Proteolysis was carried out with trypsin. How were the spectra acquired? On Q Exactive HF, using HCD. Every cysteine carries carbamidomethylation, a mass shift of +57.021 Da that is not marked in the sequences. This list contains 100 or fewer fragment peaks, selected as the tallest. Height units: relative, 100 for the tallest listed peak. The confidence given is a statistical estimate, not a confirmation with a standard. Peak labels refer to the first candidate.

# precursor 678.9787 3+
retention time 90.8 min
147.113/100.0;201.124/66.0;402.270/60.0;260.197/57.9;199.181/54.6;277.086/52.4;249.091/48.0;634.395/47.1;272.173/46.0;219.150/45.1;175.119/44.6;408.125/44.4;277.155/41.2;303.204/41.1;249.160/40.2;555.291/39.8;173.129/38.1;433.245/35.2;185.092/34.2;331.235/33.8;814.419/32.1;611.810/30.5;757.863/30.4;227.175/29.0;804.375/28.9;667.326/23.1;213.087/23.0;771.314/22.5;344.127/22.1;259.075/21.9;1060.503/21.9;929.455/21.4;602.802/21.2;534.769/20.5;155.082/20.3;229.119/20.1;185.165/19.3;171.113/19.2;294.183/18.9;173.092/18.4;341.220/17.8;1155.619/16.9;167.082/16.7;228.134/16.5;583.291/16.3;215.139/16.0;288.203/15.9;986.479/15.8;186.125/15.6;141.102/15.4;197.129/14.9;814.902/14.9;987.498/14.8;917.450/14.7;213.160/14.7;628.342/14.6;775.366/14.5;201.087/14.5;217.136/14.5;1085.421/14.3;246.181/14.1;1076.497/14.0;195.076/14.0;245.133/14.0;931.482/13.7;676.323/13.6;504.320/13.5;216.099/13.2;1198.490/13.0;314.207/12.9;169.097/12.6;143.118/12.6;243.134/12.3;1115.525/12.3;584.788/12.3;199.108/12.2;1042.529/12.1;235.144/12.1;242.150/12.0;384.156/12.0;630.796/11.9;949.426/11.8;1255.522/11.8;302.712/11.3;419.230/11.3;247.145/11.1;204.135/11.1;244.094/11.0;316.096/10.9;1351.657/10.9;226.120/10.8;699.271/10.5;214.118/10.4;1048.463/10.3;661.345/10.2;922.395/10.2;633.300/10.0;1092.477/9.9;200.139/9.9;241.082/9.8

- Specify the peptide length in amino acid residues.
  It has 18 residues.

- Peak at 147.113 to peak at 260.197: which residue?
  Spacing 113.084 -> leucine or isoleucine (L/I), residue mass 113.084.

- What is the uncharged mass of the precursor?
  Subtract 1.00728 from the m/z and multiply the result by 3: 2033.914 Da.

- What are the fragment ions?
  147.113 = y1; 260.197 = y2; 331.235 = y3; 931.482 = y9; 534.769 = y10 2+; 583.291 = y11 2+; 611.810 = y12 2+; 1351.657 = y13; 676.323 = y13 2+; 757.863 = y14 2+; 277.086 = b2; 408.125 = b3; 314.207 = y3-NH3; 602.802 = y12-H2O 2+; 667.326 = y13-H2O 2+; 213.087 = b2-CH4SO; 259.075 = b2-H2O; 344.127 = b3-CH4SO; 249.091 = a2; 242.150 = internal AAV

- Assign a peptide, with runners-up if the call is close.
  1. M[+15.9949]EMLYEGPHDDEAAVAIK	almost certain